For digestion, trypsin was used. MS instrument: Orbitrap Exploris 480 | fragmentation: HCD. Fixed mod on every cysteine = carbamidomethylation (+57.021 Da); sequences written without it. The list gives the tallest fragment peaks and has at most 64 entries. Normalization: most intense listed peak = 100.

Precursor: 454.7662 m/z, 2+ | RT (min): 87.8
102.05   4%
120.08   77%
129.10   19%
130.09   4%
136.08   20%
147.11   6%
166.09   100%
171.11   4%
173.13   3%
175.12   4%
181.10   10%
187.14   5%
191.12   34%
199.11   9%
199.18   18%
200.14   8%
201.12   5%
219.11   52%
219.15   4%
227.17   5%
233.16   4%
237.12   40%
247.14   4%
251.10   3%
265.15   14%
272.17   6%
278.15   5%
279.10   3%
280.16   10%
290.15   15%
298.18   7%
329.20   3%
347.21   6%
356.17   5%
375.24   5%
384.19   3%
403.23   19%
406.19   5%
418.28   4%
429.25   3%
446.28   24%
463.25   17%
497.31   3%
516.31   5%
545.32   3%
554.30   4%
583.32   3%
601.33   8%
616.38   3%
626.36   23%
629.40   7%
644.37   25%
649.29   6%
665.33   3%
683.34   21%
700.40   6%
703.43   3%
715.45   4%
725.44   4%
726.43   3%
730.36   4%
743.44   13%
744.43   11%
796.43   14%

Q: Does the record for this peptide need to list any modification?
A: No.

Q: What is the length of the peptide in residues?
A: It has 8 residues.

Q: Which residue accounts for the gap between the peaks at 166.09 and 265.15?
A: The observed gap, 99.06, agrees with the residue mass of valine (V), 99.07.

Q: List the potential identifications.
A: {"AKFVPTVF": "confident"}

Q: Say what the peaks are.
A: imm(F) (120.08), y1 (166.09), internal PT-CO (171.11), internal TV-CO (173.13), internal PT-H2O (181.10), internal PT (199.11), b2 (200.14), internal TV (201.12), y2-H2O (247.14), y2 (265.15), b5 2+ (272.17), internal VPT-H2O (280.16), internal VPT (298.18), b3-H2O (329.20), b3 (347.21), internal KFV (375.24), a4 (418.28), b4-NH3 (429.25), b4 (446.28), y4 (463.25), a6 (616.38), b6-H2O (626.36), b6 (644.37), a7 (715.45), b7-H2O (725.44), b7 (743.44)

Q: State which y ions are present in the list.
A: y1, y2 and y4.

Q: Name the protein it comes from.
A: Small ribosomal subunit protein uS4 (rpsD, Q1MG11, Rhizobium johnstonii), residues 103 to 110 (shared; other genes: 1).

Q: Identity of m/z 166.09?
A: m/z 166.09 is due to y1, that is, the last residue (F), charge 1+.